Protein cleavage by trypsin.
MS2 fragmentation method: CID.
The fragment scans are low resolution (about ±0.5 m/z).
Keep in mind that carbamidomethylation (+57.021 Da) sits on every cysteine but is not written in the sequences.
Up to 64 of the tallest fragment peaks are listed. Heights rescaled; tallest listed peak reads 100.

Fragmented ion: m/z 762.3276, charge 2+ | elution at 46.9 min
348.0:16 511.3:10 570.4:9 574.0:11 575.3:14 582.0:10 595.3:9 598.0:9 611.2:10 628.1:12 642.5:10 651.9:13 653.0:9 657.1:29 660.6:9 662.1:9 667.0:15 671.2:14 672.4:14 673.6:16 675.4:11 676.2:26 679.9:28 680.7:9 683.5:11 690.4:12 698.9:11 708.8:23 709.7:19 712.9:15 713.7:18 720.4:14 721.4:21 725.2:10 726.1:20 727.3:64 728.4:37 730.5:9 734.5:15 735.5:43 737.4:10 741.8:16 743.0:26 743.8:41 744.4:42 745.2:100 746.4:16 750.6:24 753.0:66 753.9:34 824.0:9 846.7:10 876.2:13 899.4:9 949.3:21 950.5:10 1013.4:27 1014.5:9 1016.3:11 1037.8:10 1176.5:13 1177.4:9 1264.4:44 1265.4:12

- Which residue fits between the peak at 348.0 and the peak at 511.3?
  gap=163.3; residue=tyrosine (Y); residue mass=163.1

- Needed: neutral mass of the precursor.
  Mass (neutral) 1522.641 Da, computed as (m/z − 1.00728) × 2.

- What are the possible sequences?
  (-17.03)-QVHYCYDEADLK
Confidence: 0.99
Lower-ranked matches: n/a

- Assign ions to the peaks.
  b3 (348.0) | b4 (511.3) | y5 (575.3) | b5 (671.2) | y6 (690.4) | precursor-18(2+) (753.0) | b7 (949.3) | b7 M+1 (950.5) | y8 (1013.4) | y8 M+1 (1014.5) | y9 (1176.5) | y9 M+1 (1177.4) | b10 (1264.4) | b10 M+1 (1265.4)